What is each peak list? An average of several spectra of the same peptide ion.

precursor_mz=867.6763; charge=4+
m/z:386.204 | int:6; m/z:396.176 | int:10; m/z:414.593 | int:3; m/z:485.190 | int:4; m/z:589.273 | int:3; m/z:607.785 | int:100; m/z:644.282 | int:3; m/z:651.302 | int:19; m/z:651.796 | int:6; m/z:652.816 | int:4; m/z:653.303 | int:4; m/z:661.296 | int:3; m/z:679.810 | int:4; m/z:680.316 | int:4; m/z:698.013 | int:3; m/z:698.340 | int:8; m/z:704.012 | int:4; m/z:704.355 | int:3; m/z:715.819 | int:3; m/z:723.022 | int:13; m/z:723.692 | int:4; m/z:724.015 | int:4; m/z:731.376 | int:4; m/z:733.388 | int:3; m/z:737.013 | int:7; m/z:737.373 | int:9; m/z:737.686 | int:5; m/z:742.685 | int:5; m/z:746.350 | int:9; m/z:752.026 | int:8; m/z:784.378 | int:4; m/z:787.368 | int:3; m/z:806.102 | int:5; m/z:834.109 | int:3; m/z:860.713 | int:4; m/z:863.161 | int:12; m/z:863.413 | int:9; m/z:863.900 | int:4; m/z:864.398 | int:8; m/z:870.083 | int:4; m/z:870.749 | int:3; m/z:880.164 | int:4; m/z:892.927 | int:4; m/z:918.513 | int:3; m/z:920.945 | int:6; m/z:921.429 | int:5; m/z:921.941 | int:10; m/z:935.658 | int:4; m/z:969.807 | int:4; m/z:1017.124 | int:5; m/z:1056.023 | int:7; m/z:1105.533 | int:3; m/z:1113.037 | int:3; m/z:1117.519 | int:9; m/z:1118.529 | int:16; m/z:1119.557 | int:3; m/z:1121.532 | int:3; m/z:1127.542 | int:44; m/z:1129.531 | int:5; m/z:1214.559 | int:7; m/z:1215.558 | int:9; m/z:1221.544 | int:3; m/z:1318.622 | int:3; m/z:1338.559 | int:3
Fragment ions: y11^2+ 607.785; y12^2+ 651.302; y12^2+ isotope 651.796; y13^2+ 679.810; y13^2+ isotope 680.316; b20^3+ 704.012; b20^3+ isotope 704.355; b21^3+ 723.022; y6 731.376; b22^3+ 752.026; b23^3+ 784.378; p-H2O^4+ 863.161; p-NH3^4+ 863.413; b16^2+ 864.398; b17^2+ 920.945; y10 1117.519; b22-H2O^2+ 1118.529; b22^2+ 1127.542; y11 1214.559; y11 isotope 1215.558
Best candidate: GPHHLFDGDGMLHSLLLPTAGSPPSSDPVLC(cam)SR
How sure: toss-up, 60%
Alternative assignments: something unlisted [toss-up, 40%]

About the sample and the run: The sample was obtained from Zea mays. Fragmentation type: CID.